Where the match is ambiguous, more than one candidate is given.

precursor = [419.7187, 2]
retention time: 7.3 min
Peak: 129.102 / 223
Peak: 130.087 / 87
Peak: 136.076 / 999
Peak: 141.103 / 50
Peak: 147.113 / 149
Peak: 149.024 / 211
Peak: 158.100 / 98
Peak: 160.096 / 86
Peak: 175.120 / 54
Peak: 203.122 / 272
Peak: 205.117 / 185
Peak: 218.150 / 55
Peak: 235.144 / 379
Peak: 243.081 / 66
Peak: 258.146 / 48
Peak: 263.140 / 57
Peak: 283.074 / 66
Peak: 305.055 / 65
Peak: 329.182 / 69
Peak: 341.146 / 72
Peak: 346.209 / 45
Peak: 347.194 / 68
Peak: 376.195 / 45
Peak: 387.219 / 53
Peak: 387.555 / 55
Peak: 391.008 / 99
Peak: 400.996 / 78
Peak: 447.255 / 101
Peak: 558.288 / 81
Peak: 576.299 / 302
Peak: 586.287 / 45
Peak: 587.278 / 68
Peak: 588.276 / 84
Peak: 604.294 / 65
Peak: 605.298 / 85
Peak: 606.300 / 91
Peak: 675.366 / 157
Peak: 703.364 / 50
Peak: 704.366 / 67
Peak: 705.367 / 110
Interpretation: YVETQAK, probability 99%
Molecular formula: C37H59N9O13
Matched intensity: 54%
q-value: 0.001
Protein: Eukaryotic translation initiation factor 3 subunit K (EIF3K, Q9UBQ5)
Position in protein: 32-38
Protein's organism: Homo sapiens
Residues the ladder does not order: none
Identified fragments: 129.102 is y1-H2O; 130.087 is y1-NH3; 136.076 is imm Y; 147.113 is y1; 218.150 is y2; 235.144 is a2; 263.140 is b2; 329.182 is y3-NH3; 346.209 is y3; 447.255 is y4; 558.288 is y5-H2O; 576.299 is y5; 675.366 is y6

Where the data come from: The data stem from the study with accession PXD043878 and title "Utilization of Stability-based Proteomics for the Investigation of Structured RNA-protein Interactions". The sample under study is from Homo sapiens. Experimental condition: strain: LNCaP; material: nuclear lysate. Protease used: trypsin. The measurements used Orbitrap Exploris 480 as the mass spectrometer and HCD for fragmentation.